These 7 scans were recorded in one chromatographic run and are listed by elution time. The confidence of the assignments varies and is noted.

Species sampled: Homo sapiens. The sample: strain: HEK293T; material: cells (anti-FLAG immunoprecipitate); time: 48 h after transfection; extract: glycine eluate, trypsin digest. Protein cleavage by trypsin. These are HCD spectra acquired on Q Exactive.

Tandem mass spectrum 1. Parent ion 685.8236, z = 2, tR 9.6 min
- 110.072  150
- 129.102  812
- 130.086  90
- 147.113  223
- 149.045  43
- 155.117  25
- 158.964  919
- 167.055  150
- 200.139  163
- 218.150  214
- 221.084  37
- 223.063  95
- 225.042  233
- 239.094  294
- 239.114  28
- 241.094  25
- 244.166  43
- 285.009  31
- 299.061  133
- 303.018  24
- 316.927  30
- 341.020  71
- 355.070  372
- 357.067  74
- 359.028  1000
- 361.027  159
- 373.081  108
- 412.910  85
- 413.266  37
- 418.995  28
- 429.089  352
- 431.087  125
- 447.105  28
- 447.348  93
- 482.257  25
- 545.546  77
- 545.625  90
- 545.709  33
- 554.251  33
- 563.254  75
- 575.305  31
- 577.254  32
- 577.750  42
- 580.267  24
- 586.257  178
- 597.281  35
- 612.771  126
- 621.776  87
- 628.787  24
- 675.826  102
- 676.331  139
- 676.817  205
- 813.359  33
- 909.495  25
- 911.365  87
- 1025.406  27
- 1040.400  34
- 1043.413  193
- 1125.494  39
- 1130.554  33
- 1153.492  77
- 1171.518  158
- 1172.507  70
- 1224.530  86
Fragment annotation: none made
Match: no peptide assigned
Observed mass: 1369.633 Da

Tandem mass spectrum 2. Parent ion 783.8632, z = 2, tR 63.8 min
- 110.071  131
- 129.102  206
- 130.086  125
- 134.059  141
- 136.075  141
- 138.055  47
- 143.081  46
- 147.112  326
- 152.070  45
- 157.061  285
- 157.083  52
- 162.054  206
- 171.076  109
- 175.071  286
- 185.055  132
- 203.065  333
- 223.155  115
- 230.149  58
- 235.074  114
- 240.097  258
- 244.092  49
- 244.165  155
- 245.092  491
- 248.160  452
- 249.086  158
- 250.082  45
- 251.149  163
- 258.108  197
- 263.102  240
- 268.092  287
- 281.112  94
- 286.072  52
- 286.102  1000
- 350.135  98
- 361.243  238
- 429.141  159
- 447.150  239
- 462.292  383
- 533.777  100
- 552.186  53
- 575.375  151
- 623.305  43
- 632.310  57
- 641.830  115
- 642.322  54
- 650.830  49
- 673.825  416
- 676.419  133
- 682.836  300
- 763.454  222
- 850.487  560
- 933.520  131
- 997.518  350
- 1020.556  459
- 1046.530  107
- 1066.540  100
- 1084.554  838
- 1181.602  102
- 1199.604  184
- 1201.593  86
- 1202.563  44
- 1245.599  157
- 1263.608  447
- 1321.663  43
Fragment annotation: 147.112: y1+ +K, 248.160: y2+ +T, 361.243: y3+ +L, 462.292: y4+ +T, 575.375: y5+ +L, 676.419: y6+ +T, 763.454: y7+ +S, 850.487: y8+ +S, 1263.608: y11+ +YSM[Dioxidation], 632.310: y11++, 682.836: y12++ +T, 203.065: b2+ +DS, 129.102: y1-H2O+, 130.086: y1-NH3+, 230.149: y2-H2O+, 1245.599: y11-H2O+, 623.305: y11-H2O++, 673.825: y12-H2O++, 185.055: b2-H2O+, 286.102: b3-H2O+, 175.071: a2+, 136.075: immonium Y
Match: DSTYSM[Dioxidation]SSTLTLTK
Match confidence: probable
Next best: -
Elemental formula: C64H107N15O28S
Calculated monoisotopic mass: 1565.7131 Da
Intensity explained: 48%
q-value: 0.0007
Observed mass: 1565.712 Da

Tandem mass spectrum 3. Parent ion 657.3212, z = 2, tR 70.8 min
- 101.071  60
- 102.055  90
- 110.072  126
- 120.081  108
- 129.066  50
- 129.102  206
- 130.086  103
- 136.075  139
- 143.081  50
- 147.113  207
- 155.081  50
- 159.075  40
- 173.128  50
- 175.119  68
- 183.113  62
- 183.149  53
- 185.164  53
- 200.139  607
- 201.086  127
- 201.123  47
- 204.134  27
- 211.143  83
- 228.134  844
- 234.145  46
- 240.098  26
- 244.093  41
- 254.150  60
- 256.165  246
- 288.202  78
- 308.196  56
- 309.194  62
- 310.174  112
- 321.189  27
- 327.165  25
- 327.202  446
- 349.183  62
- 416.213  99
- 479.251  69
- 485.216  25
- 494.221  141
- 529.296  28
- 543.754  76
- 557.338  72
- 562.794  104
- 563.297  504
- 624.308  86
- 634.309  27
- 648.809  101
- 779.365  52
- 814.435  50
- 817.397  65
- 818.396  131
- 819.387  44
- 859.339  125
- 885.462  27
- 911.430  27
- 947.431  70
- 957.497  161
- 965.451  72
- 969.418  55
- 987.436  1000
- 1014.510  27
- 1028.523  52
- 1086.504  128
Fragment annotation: 147.113: y1+ +K, 987.436: y9+, 494.221: y9++, 1086.504: y10+ +V, 543.754: y10++, 228.134: b2+ +NL, 327.202: b3+ +V, 818.396: b8+, 129.102: y1-H2O+, 130.086: y1-NH3+, 969.418: y9-H2O+, 485.216: y9-H2O++, 309.194: b3-H2O+, 310.174: b3-NH3+, 200.139: a2+, 648.809: precursor-NH3++, 155.081: int. PG, 254.150: int. VPG, 102.055: immonium E, 136.075: immonium Y
Match: NLVPGESVYGEK with a sodium ion in place of a proton (+21.982 Da); the site is not settled
Match confidence: possible
Next best: -
Observed mass: 1312.628 Da

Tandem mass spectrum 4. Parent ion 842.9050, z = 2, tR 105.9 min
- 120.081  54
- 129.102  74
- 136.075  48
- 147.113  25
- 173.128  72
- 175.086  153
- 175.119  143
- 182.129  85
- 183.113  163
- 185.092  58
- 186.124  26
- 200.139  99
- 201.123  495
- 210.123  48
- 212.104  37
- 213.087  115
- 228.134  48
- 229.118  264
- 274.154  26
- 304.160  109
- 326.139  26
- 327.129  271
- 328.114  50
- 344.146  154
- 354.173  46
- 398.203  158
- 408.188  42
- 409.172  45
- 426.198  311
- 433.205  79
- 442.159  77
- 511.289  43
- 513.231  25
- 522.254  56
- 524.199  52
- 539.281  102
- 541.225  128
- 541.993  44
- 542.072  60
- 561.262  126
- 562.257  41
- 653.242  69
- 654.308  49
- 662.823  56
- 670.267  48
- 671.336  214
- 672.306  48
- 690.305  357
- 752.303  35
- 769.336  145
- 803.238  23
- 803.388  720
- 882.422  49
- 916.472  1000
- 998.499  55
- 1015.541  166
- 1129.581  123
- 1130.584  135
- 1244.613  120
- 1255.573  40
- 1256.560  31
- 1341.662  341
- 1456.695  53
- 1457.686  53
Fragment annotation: 175.119: y1+ +R, 304.160: y2+ +E, 433.205: y3+ +E, 561.262: y4+ +Q, 690.305: y5+ +E, 803.388: y6+ +I, 916.472: y7+ +I, 1015.541: y8+ +V, 1129.581: y9+ +N, 1244.613: y10+ +N[Deamidated], 1341.662: y11+ +P, 671.336: y11++, 1456.695: y12+ +D, 229.118: b2+ +DL, 344.146: b3+ +D, 670.267: b6+ +PN[Deamidated]N, 769.336: b7+ +V, 882.422: b8+ +I, 662.823: y11-NH3++, 653.242: b6-NH3+, 752.303: b7-NH3+, 201.123: a2+, 185.092: int. DP-CO, 213.087: int. DP, 327.129: int. PN[Deamidated]N, 328.114: int. DPN[Deamidated], 426.198: int. PN[Deamidated]NV, 442.159: int. DPN[Deamidated]N, 539.281: int. PN[Deamidated]NVI, 1130.584: y9+ M+1, 1457.686: y12+ M+1
Match: DLDPN[Deamidated]NVIIEQEER
Match confidence: probable
Next best: DLDPNN[Deamidated]VIIEQEER (unlikely)
Too few site-determining ions to place the modification firmly.
Elemental formula: C70H113N19O29
Calculated monoisotopic mass: 1683.7952 Da
Intensity explained: 75%
From protein: Zinc finger CCHC domain-containing protein 17 (ZCCHC17, Q9NP64)
Observed mass: 1683.795 Da

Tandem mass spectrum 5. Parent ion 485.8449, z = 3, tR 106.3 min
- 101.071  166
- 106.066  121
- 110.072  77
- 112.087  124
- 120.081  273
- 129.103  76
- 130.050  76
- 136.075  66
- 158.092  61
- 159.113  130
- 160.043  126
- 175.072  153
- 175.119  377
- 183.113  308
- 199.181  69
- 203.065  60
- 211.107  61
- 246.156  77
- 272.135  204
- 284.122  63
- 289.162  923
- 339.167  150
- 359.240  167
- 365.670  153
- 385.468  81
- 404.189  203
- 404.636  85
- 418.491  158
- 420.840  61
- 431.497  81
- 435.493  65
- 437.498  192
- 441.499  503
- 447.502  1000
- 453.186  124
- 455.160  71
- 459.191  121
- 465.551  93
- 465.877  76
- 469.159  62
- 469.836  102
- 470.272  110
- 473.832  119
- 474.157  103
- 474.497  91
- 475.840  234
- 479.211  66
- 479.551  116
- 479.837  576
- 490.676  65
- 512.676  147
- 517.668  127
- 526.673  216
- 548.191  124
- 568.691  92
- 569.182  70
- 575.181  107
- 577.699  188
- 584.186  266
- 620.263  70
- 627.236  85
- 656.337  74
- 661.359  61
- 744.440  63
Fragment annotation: 175.119: y1+ +R, 289.162: y2+ +N, 404.189: y3+ +D, 577.699: y9++, 385.468: y9+++, 627.236: y10++ +V, 418.491: y10+++, 447.502: y11+++ +S, 203.065: b2+ +DS, 158.092: y1-NH3+, 272.135: y2-NH3+, 568.691: y9-H2O++, 569.182: y9-NH3++, 284.122: b3-H2O+, 175.072: a2+, 479.837: precursor-H2O+++, 112.087: immonium R-NH3, 120.081: immonium F
Match: DSVFLSC[Methylthio]SEDNR with a calcium ion in place of two protons (+37.947 Da) (unlocalised)
Match confidence: possible
Next best: -
Observed mass: 1454.513 Da

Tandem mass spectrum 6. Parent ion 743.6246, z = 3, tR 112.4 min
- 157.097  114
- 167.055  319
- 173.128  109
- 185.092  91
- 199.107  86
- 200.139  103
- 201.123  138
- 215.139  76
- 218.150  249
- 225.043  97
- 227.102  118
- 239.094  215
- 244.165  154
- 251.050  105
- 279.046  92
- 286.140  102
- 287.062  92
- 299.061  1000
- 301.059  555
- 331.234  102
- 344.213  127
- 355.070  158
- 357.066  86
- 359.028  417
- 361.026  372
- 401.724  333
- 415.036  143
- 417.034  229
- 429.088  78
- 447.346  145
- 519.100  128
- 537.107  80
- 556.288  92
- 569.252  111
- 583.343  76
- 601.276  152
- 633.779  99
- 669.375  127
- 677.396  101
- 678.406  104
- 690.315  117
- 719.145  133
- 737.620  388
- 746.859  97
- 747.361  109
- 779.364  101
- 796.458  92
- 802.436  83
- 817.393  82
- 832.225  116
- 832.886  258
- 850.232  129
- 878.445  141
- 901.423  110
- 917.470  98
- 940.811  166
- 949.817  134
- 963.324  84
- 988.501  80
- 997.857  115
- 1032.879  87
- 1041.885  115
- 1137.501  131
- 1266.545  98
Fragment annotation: 218.150: y2+ +AK, 331.234: y3+ +L, 344.213: y6++ +R[Methyl]AD, 802.436: y7+ +D, 401.724: y7++, 917.470: y8+ +D, 988.501: y9+ +A, 1137.501: y10+ +C[Methylthio], 569.252: y10++, 1266.545: y11+ +E, 633.779: y11++, 690.315: y12++ +L, 746.859: y13++ +L, 832.886: y15++ +GD, 901.423: y16++ +H, 601.276: y16+++, 279.046: b2+ +EC[Methylthio], 850.232: b7+, 963.324: b8+ +L, 949.817: b16++, 1041.885: b18++ +LA, 200.139: y2-H2O+, 201.123: y2-NH3+, 719.145: b6-H2O+, 832.225: b7-H2O+, 940.811: b16-H2O++, 997.857: b17-NH3++, 1032.879: b18-H2O++, 251.050: a2+, 737.620: precursor-H2O+++, 286.140: int. GDL, 747.361: y13++ M+1
Match: EC[Methylthio]C[Methylthio]HGDLLEC[Methylthio]ADDR[Methyl]ADLAK
Match confidence: possible
Next best: EC[Methylthio]C[Methylthio]HGDLLEC[Methylthio]ADDRAD[Methyl]LAK (unlikely); EC[Methylthio]C[Methylthio]HGDLLEC[Methylthio]ADD[Methyl]RADLAK (unlikely)
Too few site-determining ions to place the modification firmly.
Observed mass: 2227.852 Da

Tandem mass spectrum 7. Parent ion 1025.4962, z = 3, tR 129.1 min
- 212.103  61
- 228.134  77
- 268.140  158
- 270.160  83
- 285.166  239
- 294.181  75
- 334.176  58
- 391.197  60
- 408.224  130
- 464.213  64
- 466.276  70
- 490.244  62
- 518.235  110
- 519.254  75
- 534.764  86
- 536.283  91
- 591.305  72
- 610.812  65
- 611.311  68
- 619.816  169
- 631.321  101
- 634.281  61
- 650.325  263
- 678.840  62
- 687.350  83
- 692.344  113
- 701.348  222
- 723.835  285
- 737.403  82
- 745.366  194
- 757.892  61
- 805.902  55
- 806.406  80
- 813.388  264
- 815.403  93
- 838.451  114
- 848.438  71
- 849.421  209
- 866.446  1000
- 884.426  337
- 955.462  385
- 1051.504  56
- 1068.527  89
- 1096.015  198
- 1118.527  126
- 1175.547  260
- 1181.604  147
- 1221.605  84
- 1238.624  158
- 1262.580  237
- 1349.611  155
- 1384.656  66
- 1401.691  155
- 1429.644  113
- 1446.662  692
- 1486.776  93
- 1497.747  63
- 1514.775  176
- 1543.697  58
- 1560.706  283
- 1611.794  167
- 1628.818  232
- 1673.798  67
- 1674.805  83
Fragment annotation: none made
Match: unknown
Observed mass: 3073.467 Da